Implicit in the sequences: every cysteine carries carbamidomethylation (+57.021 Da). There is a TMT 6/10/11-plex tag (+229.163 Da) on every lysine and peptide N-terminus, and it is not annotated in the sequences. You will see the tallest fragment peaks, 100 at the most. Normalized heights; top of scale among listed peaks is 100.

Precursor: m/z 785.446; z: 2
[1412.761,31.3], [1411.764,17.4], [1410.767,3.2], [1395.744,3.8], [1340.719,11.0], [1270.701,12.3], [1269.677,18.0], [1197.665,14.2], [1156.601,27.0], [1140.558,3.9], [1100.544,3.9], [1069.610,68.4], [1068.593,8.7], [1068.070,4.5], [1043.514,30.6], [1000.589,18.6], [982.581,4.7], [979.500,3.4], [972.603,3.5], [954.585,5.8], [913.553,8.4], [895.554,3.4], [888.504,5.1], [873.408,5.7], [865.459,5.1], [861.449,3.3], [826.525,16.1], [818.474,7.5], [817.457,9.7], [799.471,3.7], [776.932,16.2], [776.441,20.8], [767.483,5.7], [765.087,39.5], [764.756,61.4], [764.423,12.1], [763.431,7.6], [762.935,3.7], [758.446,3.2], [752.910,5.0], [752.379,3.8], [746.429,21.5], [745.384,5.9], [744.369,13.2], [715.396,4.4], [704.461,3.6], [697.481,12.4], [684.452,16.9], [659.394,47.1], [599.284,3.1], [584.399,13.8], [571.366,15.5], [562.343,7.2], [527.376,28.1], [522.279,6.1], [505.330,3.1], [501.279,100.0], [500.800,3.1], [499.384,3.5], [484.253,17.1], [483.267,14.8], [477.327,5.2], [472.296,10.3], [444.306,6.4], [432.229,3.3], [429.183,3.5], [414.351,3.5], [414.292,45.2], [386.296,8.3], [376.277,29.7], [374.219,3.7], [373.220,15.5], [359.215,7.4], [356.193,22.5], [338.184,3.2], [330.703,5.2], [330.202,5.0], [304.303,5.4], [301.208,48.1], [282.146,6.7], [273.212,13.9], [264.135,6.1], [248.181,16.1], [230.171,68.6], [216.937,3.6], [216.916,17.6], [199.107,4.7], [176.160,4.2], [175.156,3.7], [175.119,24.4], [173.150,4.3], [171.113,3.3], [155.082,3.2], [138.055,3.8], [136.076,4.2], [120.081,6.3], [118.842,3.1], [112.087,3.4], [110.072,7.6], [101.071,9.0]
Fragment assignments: 101.07 [imm Q] | 112.09 [imm R-NH3] | 171.11 [internal-LG] | 175.12 [y1] | 199.11 [internal-PT] | 230.17 [whole tag] | 273.21 [a1] | 301.21 [b1] | 356.19 [y3-NH3] | 373.22 [y3] | 386.30 [a2] | 414.29 [b2] | 483.27 [y4-H2O] | 484.25 [y4-NH3] | 499.38 [a3] | 501.28 [y4] | 527.38 [b3] | 584.40 [b4] | 599.28 [y5-NH3] | 697.48 [b5] | 744.37 [y6] | 776.44 [p-H2O++] | 776.93 [p-NH3++] | 826.53 [b6] | 873.41 [y7] | 954.59 [b7] | 1043.51 [y9] | 1069.61 [b8] | 1156.60 [y10] | 1197.67 [b9] | 1269.68 [y11]
Candidate: AILGLEQDQPTR, 99%
Chemical formula: C65[13C]4H117N18[15N]O22 | Theoretical neutral mass: 1568.8725 Da | Share of listed intensity explained: 52% | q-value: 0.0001 | Taxon: Rattus norvegicus | Observed mass: 1568.877 Da

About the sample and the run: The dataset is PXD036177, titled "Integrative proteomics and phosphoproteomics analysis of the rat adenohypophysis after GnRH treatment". Sample species: Rattus norvegicus. Conditions of this sample: material: adenohypophysis; multiplexed conditions: negative control and GnRH (gonadorelin) treated. Digest: trypsin. Mass spectrometer: Q Exactive HF. Fragmentation method: HCD.